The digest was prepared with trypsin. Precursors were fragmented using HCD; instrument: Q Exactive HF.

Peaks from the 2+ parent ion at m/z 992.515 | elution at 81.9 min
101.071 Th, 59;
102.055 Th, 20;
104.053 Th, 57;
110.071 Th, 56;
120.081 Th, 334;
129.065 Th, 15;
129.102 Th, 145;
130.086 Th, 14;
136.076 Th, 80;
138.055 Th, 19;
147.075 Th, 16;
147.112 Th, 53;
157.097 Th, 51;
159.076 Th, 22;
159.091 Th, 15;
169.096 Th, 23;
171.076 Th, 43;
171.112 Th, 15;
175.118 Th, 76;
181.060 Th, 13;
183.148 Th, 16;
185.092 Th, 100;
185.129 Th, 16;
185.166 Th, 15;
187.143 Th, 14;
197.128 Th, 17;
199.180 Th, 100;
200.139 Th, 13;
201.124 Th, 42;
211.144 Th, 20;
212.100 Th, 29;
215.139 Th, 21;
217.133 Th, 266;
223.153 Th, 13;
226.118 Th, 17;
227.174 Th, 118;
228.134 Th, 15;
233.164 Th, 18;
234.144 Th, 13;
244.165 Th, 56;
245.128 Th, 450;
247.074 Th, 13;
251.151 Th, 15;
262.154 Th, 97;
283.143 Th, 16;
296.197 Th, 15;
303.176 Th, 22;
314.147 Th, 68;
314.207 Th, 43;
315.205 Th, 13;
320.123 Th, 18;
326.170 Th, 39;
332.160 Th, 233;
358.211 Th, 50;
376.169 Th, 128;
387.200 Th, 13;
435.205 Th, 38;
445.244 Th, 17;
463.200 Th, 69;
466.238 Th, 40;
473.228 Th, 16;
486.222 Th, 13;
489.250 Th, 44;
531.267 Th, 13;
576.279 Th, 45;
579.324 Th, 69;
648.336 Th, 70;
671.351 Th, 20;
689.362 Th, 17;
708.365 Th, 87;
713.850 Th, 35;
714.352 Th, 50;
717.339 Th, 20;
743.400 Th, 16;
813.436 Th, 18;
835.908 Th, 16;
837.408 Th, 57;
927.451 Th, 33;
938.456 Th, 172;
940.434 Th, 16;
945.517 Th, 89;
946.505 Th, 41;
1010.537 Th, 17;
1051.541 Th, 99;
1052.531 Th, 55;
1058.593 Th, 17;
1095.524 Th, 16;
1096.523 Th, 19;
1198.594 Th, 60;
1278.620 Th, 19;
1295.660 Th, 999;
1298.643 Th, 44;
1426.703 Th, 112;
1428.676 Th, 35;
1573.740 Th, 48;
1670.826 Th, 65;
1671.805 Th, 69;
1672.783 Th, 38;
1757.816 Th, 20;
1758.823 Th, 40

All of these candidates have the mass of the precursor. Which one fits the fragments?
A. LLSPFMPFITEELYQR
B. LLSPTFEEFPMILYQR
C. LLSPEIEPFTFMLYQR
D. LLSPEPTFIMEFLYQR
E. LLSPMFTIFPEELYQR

A, i.e. LLSPFMPFITEELYQR. Series b and y, matched ions: 18 for A, 8 for B, 8 for C, 8 for D and 13 for E.

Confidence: 0.99
Fragment annotation:
175.118	y1
303.176	y2
466.238	y3
579.324	y4
708.365	y5
837.408	y6
938.456	y7
1051.541	y8
1198.594	y9
1295.660	y10
648.336	y10++
1426.703	y11
713.850	y11++
1670.826	y13
835.908	y13++
227.174	b2
314.207	b3
689.362	b6
1278.620	y10-NH3
927.451	y15-NH3++
296.197	b3-H2O
671.351	b6-H2O
199.180	a2
157.097	internal SP-CO
185.092	internal SP
187.143	internal IT-CO
197.128	internal IT-H2O
201.124	internal LS
215.139	internal IT
217.133	internal PF-CO
245.128	internal PF
314.147	internal SPF-H2O
332.160	internal SPF
358.211	internal PFI
376.169	internal PFM
445.244	internal LSPF
463.200	internal SPFM
489.250	internal MPFI
717.339	internal PFITEE
101.071	imm. Q
102.055	imm. E
104.053	imm. M
120.081	imm. F
136.076	imm. Y
714.352	y11++ iso1